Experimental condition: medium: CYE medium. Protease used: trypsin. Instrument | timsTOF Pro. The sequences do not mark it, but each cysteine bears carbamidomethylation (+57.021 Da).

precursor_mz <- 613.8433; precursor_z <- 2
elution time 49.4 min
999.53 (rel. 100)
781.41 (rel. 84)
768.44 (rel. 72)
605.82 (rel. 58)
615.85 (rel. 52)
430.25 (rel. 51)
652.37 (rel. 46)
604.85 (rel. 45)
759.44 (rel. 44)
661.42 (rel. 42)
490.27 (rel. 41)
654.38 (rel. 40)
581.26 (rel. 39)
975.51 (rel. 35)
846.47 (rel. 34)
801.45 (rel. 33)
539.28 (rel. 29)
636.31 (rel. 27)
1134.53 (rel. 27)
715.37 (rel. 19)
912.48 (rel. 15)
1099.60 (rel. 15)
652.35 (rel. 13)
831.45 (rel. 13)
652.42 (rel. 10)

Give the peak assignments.
999.53,y9
781.41,y7
652.37,y6
759.44,b7
846.47,b8
539.28,y5

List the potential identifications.
KVAFELASYAK [secure, 99%]

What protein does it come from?
Electron transfer flavoprotein alpha subunit apoprotein (SAMN05444388_101468, A0A1M5GLR6), residues 16 to 26 (other genes whose proteins hold it: 1).

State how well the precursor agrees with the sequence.
The deviation from the calculated m/z of 613.8426 is +1.1 ppm.